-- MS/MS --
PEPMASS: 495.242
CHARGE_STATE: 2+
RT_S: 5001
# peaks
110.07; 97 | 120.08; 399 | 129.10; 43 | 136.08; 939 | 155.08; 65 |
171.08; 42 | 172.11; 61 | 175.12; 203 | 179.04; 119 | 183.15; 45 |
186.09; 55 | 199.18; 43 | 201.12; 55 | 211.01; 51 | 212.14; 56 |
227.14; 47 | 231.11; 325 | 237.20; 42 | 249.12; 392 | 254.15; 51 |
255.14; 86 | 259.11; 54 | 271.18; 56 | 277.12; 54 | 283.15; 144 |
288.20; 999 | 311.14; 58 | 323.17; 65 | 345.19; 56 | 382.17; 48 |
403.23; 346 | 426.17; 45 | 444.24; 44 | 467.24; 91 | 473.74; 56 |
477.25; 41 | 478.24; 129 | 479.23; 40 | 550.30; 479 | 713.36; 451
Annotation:
mz,ion
175.12,y1
288.20,y2
403.23,y3
550.30,y4
713.36,y5
277.12,b2
271.18,y2-NH3
259.11,b2-H2O
249.12,a2
283.15,internal FY-CO
311.14,internal FY
426.17,internal YFD
120.08,immonium F
136.08,immonium Y
Candidate: EFYFDLR, 99%
PTMs: none
Cleavages seen: 5 of 6
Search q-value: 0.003
Source protein: Collagen alpha-1(IV) chain (COL4A1, P02462)
Order not shown by the fragments: E1-F2

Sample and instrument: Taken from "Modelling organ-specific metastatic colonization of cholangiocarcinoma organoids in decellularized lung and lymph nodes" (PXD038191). Sample organism: Homo sapiens. Conditions of this sample: material: decellularized lung tissue. Proteins were digested with trypsin. Instrument used: Orbitrap Fusion Lumos. Fragmentation used: HCD.